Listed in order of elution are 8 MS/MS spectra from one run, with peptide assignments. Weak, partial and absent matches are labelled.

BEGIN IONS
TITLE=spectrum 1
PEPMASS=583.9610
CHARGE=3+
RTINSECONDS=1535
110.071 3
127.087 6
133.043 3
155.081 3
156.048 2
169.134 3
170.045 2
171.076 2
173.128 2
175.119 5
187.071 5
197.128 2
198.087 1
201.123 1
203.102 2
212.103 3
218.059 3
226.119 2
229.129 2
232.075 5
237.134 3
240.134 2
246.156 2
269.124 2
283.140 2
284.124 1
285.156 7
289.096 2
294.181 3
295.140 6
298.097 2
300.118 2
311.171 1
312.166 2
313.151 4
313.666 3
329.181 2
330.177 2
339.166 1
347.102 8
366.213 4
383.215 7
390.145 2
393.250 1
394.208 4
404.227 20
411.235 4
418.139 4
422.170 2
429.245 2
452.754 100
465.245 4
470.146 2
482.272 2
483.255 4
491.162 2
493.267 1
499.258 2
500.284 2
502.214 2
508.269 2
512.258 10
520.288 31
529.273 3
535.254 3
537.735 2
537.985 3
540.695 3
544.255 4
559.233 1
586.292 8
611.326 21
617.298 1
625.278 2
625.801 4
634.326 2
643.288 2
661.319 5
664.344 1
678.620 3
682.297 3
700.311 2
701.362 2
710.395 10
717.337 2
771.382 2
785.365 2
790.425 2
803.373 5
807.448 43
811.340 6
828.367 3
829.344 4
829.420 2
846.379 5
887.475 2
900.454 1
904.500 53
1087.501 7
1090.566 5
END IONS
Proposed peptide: [Carbamyl]-KGTVAC[Carbamidomethyl]GEPPVVEHAR
P(correct): 90%
Alternatives: none in contention
Formula: C73H120N24O24S; Calculated monoisotopic mass: 1748.8628 Da; Mass error: -0.9 ppm
Peaks accounted for:
110.071: Imm-H
133.043: Imm-C(cam)
169.134: internal PV-CO
173.128: internal TV-CO
175.119: y1
187.071: internal GE
197.128: internal PV
201.123: internal TV
212.103: b2-NH3
218.059: internal C[Carbamidomethyl]G
229.129: b2
232.075: internal AC[Carbamidomethyl]
246.156: y2
284.124: internal GEP
289.096: internal AC[Carbamidomethyl]G
294.181: internal PPV
312.166: b3-H2O
313.151: b3-NH3
329.181: internal GTVA
330.177: b3
347.102: internal C[Carbamidomethyl]GE
383.215: y3
393.250: internal PPVV
404.227: y7²⁺
411.235: b4-H2O
418.139: internal AC[Carbamidomethyl]GE
429.245: b4
452.754: y8²⁺
465.245: internal VVEH
482.272: b5-H2O
483.255: b5-NH3
500.284: b5
508.269: y9-H2O²⁺
512.258: y4
611.326: y5
625.801: y11²⁺
643.288: b6-NH3
661.319: y12²⁺
700.311: b7-NH3
710.395: y6
717.337: b7
790.425: y7-NH3
807.448: y7
828.367: b8-H2O
829.344: b8-NH3
846.379: b8
887.475: y8-NH3
904.500: y8
1090.566: y10

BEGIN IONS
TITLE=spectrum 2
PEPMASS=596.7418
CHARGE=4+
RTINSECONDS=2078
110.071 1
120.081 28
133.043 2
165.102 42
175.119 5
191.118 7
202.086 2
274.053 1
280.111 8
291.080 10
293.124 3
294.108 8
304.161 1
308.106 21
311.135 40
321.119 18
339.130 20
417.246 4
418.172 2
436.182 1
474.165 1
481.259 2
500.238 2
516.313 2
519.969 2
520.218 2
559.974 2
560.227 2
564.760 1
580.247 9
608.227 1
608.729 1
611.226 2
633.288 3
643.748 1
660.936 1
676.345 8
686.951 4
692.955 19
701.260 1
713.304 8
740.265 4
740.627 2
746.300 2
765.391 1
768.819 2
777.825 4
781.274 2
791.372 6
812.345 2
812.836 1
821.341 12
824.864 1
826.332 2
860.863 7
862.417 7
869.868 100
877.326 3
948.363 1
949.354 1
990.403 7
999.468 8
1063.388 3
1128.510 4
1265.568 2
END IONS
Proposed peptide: FC[Carbamidomethyl]PD[Dehydrated]GSPSEC[Carbamidomethyl]HEHADC[Carbamidomethyl]VLER
P(correct): 50%
Alternatives: FC[Carbamidomethyl]PDGS[Dehydrated]PSEC[Carbamidomethyl]HEHADC[Carbamidomethyl]VLER - 30%; something unlisted - 20%
The fragments leave the site open.
Peaks accounted for under the best match:
110.071: Imm-H
120.081: Imm-F
133.043: Imm-C(cam)
175.119: y1
280.111: a2
304.161: y2
308.106: b2
339.130: internal PD[Dehydrated]GS
417.246: y3
436.182: internal PD[Dehydrated]GSP
474.165: internal PSEC[Carbamidomethyl]
500.238: y8²⁺
516.313: y4
519.969: y18⁴⁺
520.218: y18⁴⁺ isotope
559.974: y19⁴⁺
560.227: y19⁴⁺ isotope
564.760: y9²⁺
580.247: y14³⁺
611.226: internal PSEC[Carbamidomethyl]H
633.288: y10²⁺
676.345: y5
692.955: y18³⁺
713.304: y11²⁺
740.265: internal PSEC[Carbamidomethyl]HE
746.300: y19³⁺
768.819: y12-H2O²⁺
777.825: y12²⁺
791.372: y6
821.341: y13²⁺
860.863: y14-H2O²⁺
862.417: y7
869.868: y14²⁺
990.403: y17²⁺
999.468: y8
1128.510: y9
1265.568: y10

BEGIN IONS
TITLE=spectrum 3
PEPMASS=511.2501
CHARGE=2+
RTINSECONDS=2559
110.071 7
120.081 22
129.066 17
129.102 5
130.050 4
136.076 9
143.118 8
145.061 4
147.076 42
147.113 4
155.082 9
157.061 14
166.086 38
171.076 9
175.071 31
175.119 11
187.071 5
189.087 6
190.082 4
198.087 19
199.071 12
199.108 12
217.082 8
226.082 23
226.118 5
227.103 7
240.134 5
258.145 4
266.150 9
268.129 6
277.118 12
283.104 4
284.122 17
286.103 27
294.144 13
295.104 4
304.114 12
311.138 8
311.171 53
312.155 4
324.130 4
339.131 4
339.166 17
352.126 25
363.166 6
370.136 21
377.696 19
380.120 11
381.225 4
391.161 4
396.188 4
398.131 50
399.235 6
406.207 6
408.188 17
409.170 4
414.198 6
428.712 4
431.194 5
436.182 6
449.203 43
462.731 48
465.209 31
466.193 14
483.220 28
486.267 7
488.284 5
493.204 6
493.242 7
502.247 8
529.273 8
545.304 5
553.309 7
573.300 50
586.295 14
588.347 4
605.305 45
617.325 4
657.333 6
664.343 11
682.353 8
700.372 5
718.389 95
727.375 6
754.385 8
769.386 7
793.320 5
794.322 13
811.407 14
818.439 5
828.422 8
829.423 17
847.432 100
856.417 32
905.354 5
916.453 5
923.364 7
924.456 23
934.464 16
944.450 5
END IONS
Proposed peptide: SSELRPGEF
P(correct): 99%
Alternatives: none in contention
Formula: C44H68N12O16; Calculated monoisotopic mass: 1020.4876 Da; Mass error: -1.9 ppm; Termini: one end was not made by the enzyme
Peaks accounted for:
120.081: Imm-F
147.076: a2
155.082: internal PG
157.061: b2-H2O
166.086: y1
175.071: b2
187.071: internal GE
189.087: internal SE-CO
199.071: internal SE-H2O
217.082: internal SE
277.118: y2-H2O
284.122: internal PGE
286.103: b3-H2O
304.114: b3
381.225: internal ELR-H2O
399.235: internal ELR
428.712: b8²⁺
431.194: y4-H2O
449.203: y4
486.267: internal SELR
502.247: precursor-H2O²⁺
545.304: a5
573.300: b5
605.305: y5
700.372: y6-H2O
718.389: y6
727.375: b7
828.422: a8
829.423: y7-H2O
847.432: y7
856.417: b8
916.453: y8-H2O
934.464: y8

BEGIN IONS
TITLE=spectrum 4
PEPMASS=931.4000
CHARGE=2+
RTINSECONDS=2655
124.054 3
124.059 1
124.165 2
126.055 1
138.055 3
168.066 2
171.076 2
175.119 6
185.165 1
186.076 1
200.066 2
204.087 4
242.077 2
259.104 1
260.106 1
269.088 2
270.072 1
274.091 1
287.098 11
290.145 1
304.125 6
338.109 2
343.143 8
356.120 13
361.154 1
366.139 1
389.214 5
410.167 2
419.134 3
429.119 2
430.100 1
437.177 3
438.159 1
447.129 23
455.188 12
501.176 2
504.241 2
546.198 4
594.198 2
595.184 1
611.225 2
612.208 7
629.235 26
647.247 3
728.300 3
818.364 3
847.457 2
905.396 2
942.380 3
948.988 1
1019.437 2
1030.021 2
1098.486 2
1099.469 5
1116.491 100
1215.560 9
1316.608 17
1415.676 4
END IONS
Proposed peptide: [Carbamidomethyl]-DNC[Carbamidomethyl]VTVPNSGQEDVDR
P(correct): 65%
Alternatives: D[Carbamidomethyl]NC[Carbamidomethyl]VTVPNSGQEDVDR - 5%; something unlisted - 30%
The fragments leave the site open.
Peaks accounted for under the best match:
175.119: y1
259.104: a2
260.106: internal C[Carbamidomethyl]V
269.088: b2-H2O
270.072: b2-NH3
287.098: b2
290.145: y2
343.143: internal C[Carbamidomethyl]VT-H2O
361.154: internal C[Carbamidomethyl]VT
389.214: y3
419.134: a3
429.119: b3-H2O
430.100: b3-NH3
447.129: b3
504.241: y4
546.198: b4
629.235: b5-H2O
647.247: b5
728.300: b6-H2O
818.364: y7
905.396: y8
1019.437: y9
1098.486: y10-H2O
1099.469: y10-NH3
1116.491: y10
1215.560: y11
1316.608: y12
1415.676: y13

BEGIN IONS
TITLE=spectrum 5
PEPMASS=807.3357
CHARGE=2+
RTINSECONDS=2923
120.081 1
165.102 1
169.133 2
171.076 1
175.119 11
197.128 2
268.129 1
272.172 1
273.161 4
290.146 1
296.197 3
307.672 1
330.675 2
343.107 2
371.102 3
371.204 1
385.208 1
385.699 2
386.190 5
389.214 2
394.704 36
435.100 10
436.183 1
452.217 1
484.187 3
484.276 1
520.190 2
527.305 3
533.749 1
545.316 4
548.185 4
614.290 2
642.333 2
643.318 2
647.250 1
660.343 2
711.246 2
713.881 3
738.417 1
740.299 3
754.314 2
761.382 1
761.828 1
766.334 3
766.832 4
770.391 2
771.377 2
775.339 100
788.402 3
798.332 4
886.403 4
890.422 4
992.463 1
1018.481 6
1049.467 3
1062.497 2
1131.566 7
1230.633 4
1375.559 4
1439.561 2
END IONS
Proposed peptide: C[Pyro-carbamidomethyl]SGM[Oxidation]LYDQDRVDR
P(correct): 70%
Alternatives: something unlisted - 30%
Peaks accounted for:
175.119: y1
290.146: y2
371.102: b4-CH4SO
371.204: y3-H2O
385.699: y6-H2O²⁺
386.190: y6-NH3²⁺
389.214: y3
394.704: y6²⁺
435.100: b4
452.217: y7²⁺
484.187: b5-CH4SO
520.190: a5
527.305: y4-H2O
533.749: y8²⁺
545.316: y4
548.185: b5
642.333: y5-H2O
643.318: y5-NH3
647.250: b6-CH4SO
660.343: y5
711.246: b6
770.391: y6-H2O
771.377: y6-NH3
775.339: precursor-CH4SO²⁺
788.402: y6
798.332: precursor-H2O²⁺
886.403: y7-NH3
1049.467: y8-NH3
1375.559: b12-CH4SO
1439.561: b12

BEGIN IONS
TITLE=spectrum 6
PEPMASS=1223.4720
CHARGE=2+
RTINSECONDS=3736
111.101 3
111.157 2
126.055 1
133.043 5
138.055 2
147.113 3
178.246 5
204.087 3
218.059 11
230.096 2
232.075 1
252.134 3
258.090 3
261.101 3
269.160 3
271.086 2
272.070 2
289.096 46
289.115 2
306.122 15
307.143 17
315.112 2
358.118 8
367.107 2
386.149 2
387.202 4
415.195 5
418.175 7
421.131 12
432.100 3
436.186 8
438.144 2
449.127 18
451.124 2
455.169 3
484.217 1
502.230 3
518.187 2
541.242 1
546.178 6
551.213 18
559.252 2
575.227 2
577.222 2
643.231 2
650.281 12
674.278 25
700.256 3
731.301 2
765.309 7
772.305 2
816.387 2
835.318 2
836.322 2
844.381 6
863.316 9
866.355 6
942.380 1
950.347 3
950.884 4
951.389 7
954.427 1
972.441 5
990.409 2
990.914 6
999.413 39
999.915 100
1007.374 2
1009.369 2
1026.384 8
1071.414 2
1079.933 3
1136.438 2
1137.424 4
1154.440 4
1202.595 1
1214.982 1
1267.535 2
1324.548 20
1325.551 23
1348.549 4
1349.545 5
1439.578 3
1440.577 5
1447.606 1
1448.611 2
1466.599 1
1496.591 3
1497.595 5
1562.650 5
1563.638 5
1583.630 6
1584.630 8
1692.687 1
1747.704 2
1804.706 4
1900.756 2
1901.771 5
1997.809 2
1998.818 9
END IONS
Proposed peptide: C[Carbamidomethyl]GAC[Carbamidomethyl]PPGYSGN[Deamidated]GIQC[Carbamidomethyl]TDVDEC[Carbamidomethyl]K
P(correct): 99%
Alternatives: none in contention
Formula: C96H148N28O39S4; Calculated monoisotopic mass: 2444.9341 Da; Mass error: -1.9 ppm
Peaks accounted for:
133.043: a1
147.113: y1
218.059: b2
230.096: internal C[Carbamidomethyl]P-CO
232.075: internal AC[Carbamidomethyl]
252.134: internal PPG
258.090: internal C[Carbamidomethyl]P
261.101: a3
271.086: b3-H2O
289.096: b3
307.143: y2
386.149: internal GAC[Carbamidomethyl]P
415.195: internal PPGY
418.175: y3-H2O
421.131: a4
436.186: y3
449.127: b4
502.230: internal PPGYS
518.187: a5
546.178: b5
551.213: y4
559.252: internal PPGYSG
577.222: internal PGYSGN[Deamidated]
643.231: b6
650.281: y5
700.256: b7
765.309: y6
835.318: a8
836.322: a8 isotope
863.316: b8
866.355: y7
942.380: y17-NH3²⁺
950.347: b9
950.884: y17²⁺
951.389: y17²⁺ isotope
990.409: y18-H2O²⁺
999.413: y18²⁺
1007.374: b10
1026.384: y8
1136.438: y9-H2O
1137.424: y9-NH3
1154.440: y9
1267.535: y10
1324.548: y11
1325.551: y11 isotope
1439.578: y12
1440.577: y12 isotope
1496.591: y13
1497.595: y13 isotope
1583.630: y14
1584.630: y14 isotope
1900.756: y17
1997.809: y18

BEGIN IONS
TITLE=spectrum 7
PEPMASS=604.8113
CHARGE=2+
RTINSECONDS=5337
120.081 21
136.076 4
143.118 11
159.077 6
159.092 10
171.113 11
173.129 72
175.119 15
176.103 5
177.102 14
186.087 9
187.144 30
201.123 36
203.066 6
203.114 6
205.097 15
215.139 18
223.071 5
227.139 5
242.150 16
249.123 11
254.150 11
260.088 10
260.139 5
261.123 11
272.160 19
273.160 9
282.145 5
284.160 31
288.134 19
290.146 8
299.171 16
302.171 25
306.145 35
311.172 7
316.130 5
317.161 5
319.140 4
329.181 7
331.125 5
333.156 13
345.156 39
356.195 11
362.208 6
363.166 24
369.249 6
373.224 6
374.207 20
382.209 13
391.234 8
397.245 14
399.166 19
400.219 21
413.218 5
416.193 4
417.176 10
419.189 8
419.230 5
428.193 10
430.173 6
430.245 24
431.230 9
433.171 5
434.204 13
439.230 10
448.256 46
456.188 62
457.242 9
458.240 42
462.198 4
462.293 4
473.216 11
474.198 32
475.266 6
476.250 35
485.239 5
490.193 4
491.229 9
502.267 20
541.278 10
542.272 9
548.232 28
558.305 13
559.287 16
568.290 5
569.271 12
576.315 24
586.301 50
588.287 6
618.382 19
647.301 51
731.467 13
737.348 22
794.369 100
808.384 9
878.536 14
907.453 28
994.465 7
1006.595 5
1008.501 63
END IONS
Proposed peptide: SITLFVQ[Deamidated]EDR
P(correct): 99%
Alternatives: none in contention
Formula: C53H85N13O19; Calculated monoisotopic mass: 1207.6085 Da; Mass error: -0.3 ppm
Peaks accounted for:
120.081: Imm-F
173.129: a2
175.119: y1
201.123: b2
284.160: b3-H2O
290.146: y2
302.171: b3
362.208: internal TLF
397.245: b4-H2O
419.189: y3
548.232: y4
647.301: y5
794.369: y6
907.453: y7
1008.501: y8

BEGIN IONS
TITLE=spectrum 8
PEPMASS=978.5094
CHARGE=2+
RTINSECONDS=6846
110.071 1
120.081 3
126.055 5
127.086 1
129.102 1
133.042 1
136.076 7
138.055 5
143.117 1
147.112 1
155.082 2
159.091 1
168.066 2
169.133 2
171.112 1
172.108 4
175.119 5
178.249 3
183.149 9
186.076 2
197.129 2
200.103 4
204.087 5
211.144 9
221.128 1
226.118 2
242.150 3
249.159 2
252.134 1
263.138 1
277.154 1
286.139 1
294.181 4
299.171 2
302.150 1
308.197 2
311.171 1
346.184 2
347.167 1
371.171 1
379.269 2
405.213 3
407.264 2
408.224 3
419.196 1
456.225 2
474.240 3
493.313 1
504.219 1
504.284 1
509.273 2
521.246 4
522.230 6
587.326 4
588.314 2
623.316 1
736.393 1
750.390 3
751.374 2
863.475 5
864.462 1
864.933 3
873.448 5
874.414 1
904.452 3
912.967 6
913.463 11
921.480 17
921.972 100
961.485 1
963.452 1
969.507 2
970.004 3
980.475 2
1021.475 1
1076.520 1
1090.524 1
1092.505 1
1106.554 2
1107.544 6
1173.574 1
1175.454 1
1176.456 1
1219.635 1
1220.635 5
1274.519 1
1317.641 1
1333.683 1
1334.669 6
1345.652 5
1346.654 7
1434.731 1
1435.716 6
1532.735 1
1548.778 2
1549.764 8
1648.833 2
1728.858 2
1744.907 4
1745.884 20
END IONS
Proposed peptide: IPPVNTNLEN[Deamidated]LYLQGNR
P(correct): 95%
Alternatives: none in contention
Formula: C86H138N24O28; Calculated monoisotopic mass: 1955.0112 Da; Mass error: -3.6 ppm
Peaks accounted for:
136.076: Imm-Y
169.133: internal PV-CO
175.119: y1
183.149: a2
197.129: internal PV
211.144: b2
242.150: internal LQ
249.159: internal LY-CO
277.154: internal LY
294.181: internal PPV
299.171: internal LQG
308.197: b3
311.171: internal PVN
346.184: y3
379.269: a4
405.213: internal YLQ
407.264: b4
408.224: internal PPVN
474.240: y4
504.284: b5-NH3
509.273: internal PPVNT
587.326: y5
623.316: internal PPVNTN
736.393: b7
750.390: y6
863.475: y7
864.933: y15-NH3²⁺
873.448: y15²⁺
912.967: y16-H2O²⁺
913.463: y16-NH3²⁺
921.972: y16²⁺
969.507: precursor-H2O²⁺
970.004: precursor-NH3²⁺
1076.520: b10-NH3
1090.524: y9-NH3
1107.544: y9
1220.635: y10
1317.641: y11-NH3
1334.669: y11
1435.716: y12
1532.735: y13-NH3
1549.764: y13
1648.833: y14
1728.858: y15-NH3
1745.884: y15

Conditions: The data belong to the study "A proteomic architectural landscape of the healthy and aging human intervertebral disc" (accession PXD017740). Sample species: Homo sapiens. Spatial proteomics of human lumbar intervertebral discs from a young and an aged cadaver, sampling 11 locations (outer and inner annulus fibrosus, nucleus pulposus and transition zone) across three disc levels to build a reference proteome and describe age-related changes. Protein digestion was performed with trypsin. Instrument: Orbitrap Fusion Lumos; fragmentation: HCD.